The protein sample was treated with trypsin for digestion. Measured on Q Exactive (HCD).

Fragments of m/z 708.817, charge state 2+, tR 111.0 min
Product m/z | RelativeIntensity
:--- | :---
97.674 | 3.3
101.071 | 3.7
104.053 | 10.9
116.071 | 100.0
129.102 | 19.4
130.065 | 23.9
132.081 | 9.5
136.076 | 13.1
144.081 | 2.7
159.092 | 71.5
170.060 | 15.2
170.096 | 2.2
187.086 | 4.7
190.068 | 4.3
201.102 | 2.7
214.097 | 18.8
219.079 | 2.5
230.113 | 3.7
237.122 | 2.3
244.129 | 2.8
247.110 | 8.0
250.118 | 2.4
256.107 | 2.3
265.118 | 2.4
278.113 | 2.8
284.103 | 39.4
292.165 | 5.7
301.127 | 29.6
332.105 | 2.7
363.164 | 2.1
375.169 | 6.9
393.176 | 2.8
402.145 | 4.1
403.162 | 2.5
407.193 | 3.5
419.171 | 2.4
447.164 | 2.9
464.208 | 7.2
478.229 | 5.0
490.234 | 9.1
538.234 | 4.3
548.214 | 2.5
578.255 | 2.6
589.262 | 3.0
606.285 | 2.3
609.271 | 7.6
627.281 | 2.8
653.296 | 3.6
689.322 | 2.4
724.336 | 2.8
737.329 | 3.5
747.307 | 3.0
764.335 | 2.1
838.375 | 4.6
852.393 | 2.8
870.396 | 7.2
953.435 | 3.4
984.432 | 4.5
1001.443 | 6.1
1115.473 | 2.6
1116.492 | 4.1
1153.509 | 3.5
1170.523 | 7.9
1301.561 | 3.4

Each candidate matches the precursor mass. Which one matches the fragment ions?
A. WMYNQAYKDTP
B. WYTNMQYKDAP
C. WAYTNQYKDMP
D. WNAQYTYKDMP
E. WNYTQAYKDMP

Which one? E, WNYTQAYKDMP. Counting the matched b and y ions gives 2 for A, 3 for B, 7 for C, 9 for D and 12 for E.

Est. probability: 0.99
Annotated peaks:
mz,ion
116.071,y1 +P
247.110,y2 +M
490.234,y4 +KD
653.296,y5 +Y
724.336,y6 +A
852.393,y7 +Q
953.435,y8 +T
1116.492,y9 +Y
301.127,b2 +WN
764.335,b6
1170.523,b9 +YKD
1301.561,b10 +M
284.103,b2-NH3
447.164,b3-NH3
548.214,b4-NH3
747.307,b6-NH3
1153.509,b9-NH3
230.113,int. TQ
237.122,int. YT-CO
244.129,int. KD
250.118,int. NY-CO
265.118,int. YT
278.113,int. NY
292.165,int. YK
363.164,int. QAY
375.169,int. KDM
393.176,int. YTQ
407.193,int. YKD
478.229,int. AYKD
538.234,int. YKDM
101.071,imm. Q
104.053,imm. M
136.076,imm. Y
159.092,imm. W